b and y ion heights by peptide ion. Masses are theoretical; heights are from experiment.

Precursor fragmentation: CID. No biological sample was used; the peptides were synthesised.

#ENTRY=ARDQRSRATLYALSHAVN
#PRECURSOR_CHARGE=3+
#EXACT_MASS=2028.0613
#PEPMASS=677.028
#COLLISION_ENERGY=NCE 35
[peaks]
627.332|100 [b(5)] / 843.955|68 [y(15)(2+)] / 343.172|47 [b(3)] / 751.913|38 [b(13)(2+)] / 795.429|32 [b(14)(2+)] / 899.477|31 [b(16)(2+)] / 863.958|30 [b(15)(2+)] / 659.852|27 [b(11)(2+)] / 949.011|27 [b(17)(2+)] / 901.469|21 [y(16)(2+)] /
711.378|12 [y(7)] / 695.371|11 [b(12)(2+)] / 640.341|8 [y(6)] / 578.321|8 [b(10)(2+)] / 874.442|7 [y(8)] / 658.359|5 [y(12)(2+)] / 527.257|5 [y(5)] / 228.146|4 [b(2)] / 471.231|4 [b(4)] / 471.255|4 [b(8)(2+)] /
714.364|3 [b(6)] / 440.225|3 [y(4)] / 941.502|3 [b(8)] / 435.736|3 [b(7)(2+)] / 580.309|3 [y(11)(2+)] / 870.465|2 [b(7)] / 314.170|2 [b(5)(2+)] / 979.519|2 [y(17)(2+)] / 232.129|1 [y(2)] / 303.166|1 [y(3)] /
437.725|1 [y(8)(2+)] / 1159.611|1 [y(11)] / 987.526|1 [y(9)] / 264.132|1 [y(5)(2+)] / 1155.634|1 [b(10)] / 1088.573|1 [y(10)] / 356.193|1 [y(7)(2+)] / 1042.550|1 [b(9)]

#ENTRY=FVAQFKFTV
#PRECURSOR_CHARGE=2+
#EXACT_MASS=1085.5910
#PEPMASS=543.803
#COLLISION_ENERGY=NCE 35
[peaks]
485.263|100 [b(8)(2+)] / 840.461|48 [y(7)] / 318.181|43 [b(3)] / 494.297|42 [y(4)] / 385.216|26 [y(6)(2+)] / 219.134|26 [y(2)] / 247.144|17 [b(2)] / 470.269|17 [y(8)(2+)] / 969.519|15 [b(8)] / 641.366|12 [y(5)] /
420.734|12 [y(7)(2+)] / 868.472|8 [b(7)] / 446.240|8 [b(4)] / 769.424|8 [y(6)] / 593.308|5 [b(5)] / 721.403|4 [b(6)] / 366.202|4 [y(3)] / 939.530|2 [y(8)] / 247.652|2 [y(4)(2+)] / 361.205|1 [b(6)(2+)] /
321.186|1 [y(5)(2+)]

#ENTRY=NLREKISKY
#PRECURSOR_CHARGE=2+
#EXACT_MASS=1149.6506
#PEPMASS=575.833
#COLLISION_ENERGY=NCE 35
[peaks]
485.296|100 [b(8)(2+)] / 754.457|16 [b(6)] / 841.489|10 [b(7)] / 641.373|6 [b(5)] / 397.208|6 [y(3)] / 462.269|5 [y(7)(2+)] / 310.176|5 [y(2)] / 969.584|4 [b(8)] / 182.081|3 [y(1)] / 513.278|3 [b(4)] /
421.248|3 [b(7)(2+)] / 510.292|3 [y(4)] / 518.811|2 [y(8)(2+)] / 638.387|2 [y(5)] / 384.219|1 [y(6)(2+)] / 384.235|1 [b(3)] / 923.531|1 [y(7)] / 377.732|1 [b(6)(2+)] / 767.430|1 [y(6)] / 228.134|1 [b(2)] /
257.143|1 [b(4)(2+)] / 321.190|1 [b(5)(2+)]

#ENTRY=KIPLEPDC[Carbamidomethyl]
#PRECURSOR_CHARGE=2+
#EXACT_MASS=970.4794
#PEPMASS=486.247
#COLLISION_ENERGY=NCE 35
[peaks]
730.308|100 [y(6)] / 391.128|98 [y(3)] / 581.366|95 [b(5)] / 242.186|33 [b(2)] / 452.323|18 [b(4)] / 520.171|15 [y(4)] / 793.445|14 [b(7)] / 179.048|7 [y(1)] / 294.075|4 [y(2)] / 633.255|3 [y(5)] /
678.419|2 [b(6)] / 339.239|2 [b(3)] / 339.713|2 [b(6)(2+)] / 397.226|1 [b(7)(2+)] / 843.392|1 [y(7)] / 291.186|1 [b(5)(2+)]

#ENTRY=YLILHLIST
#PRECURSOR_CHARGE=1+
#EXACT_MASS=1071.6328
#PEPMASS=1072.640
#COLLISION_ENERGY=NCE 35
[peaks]
866.550|100 [b(7)] / 753.466|77 [b(6)] / 953.582|40 [b(8)] / 640.382|27 [b(5)] / 570.325|8 [y(5)] / 683.409|4 [y(6)] / 390.239|2 [b(3)] / 503.323|2 [b(4)] / 796.493|2 [y(7)] / 433.266|1 [y(4)] /
909.577|1 [y(8)]

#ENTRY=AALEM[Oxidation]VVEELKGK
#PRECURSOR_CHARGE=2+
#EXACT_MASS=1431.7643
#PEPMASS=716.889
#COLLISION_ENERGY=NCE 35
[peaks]
645.852|100 [y(11)(2+)] / 802.467|96 [y(7)] / 703.398|80 [y(6)] / 1048.571|76 [y(9)] / 901.535|71 [y(8)] / 574.356|46 [y(5)] / 1101.550|45 [b(10)] / 988.466|38 [b(9)] / 1177.613|36 [y(10)] / 445.313|36 [y(4)] /
631.312|28 [b(6)] / 589.310|28 [y(10)(2+)] / 332.229|25 [y(3)] / 681.371|25 [y(12)(2+)] / 859.423|23 [b(8)] / 730.380|21 [b(7)] / 1286.666|16 [b(12)] / 385.208|12 [b(4)] / 256.166|12 [b(3)] / 1229.645|12 [b(11)] /
532.244|11 [b(5)] / 524.789|11 [y(9)(2+)] / 204.134|8 [y(2)] / 1290.697|5 [y(11)] / 615.326|4 [b(11)(2+)] / 451.271|3 [y(8)(2+)] / 401.737|2 [y(7)(2+)]

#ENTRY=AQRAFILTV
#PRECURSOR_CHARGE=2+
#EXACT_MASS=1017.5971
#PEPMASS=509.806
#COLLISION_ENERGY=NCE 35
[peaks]
451.266|100 [b(8)(2+)] / 800.478|61 [b(7)] / 219.134|33 [y(2)] / 687.394|33 [b(6)] / 332.218|17 [y(3)] / 574.310|9 [b(5)] / 901.525|7 [b(8)] / 445.302|6 [y(4)] / 400.742|5 [b(7)(2+)] / 427.241|4 [b(4)] /
356.204|4 [b(3)] / 663.408|2 [y(6)] / 819.509|2 [y(7)] / 592.370|1 [y(5)] / 200.103|1 [b(2)] / 344.200|1 [b(6)(2+)] / 410.258|1 [y(7)(2+)] / 214.124|1 [b(4)(2+)] / 947.567|1 [y(8)]

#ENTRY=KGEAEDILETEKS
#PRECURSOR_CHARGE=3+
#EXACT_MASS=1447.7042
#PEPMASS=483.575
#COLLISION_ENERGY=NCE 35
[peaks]
672.338|100 [b(12)(2+)] / 743.357|59 [b(7)] / 428.724|40 [b(8)(2+)] / 593.278|40 [y(5)] / 464.235|27 [y(4)] / 630.273|22 [b(6)] / 372.182|13 [b(7)(2+)] / 353.685|13 [y(6)(2+)] / 706.362|13 [y(6)] / 856.441|12 [b(8)] /
543.769|11 [b(10)(2+)] / 493.245|11 [b(9)(2+)] / 363.187|7 [y(3)] / 1215.574|6 [b(11)] / 297.142|4 [y(5)(2+)] / 608.291|4 [b(11)(2+)] / 234.145|3 [y(2)] / 515.246|3 [b(5)] / 467.740|2 [y(8)(2+)] / 985.484|2 [b(9)] /
410.227|2 [y(7)(2+)] / 315.640|2 [b(6)(2+)] / 258.127|1 [b(5)(2+)] / 632.301|1 [y(11)(2+)] / 386.203|1 [b(4)] / 232.621|1 [y(4)(2+)] / 1086.531|1 [b(10)] / 819.446|1 [y(7)] / 934.473|1 [y(8)] / 186.124|1 [b(2)] /
1063.515|1 [y(9)] / 532.261|1 [y(9)(2+)] / 182.097|1 [y(3)(2+)]

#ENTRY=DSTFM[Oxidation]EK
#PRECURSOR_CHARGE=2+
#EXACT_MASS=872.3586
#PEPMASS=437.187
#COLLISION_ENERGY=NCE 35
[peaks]
671.307|100 [y(5)] / 570.259|69 [y(4)] / 203.066|35 [b(2)] / 423.191|26 [y(3)] / 276.155|22 [y(2)] / 147.113|17 [y(1)] / 336.157|15 [y(5)(2+)] / 379.673|8 [y(6)(2+)] / 304.114|7 [b(3)] / 727.260|7 [b(6)] /
598.218|6 [b(5)] / 451.182|2 [b(4)] / 758.339|1 [y(6)]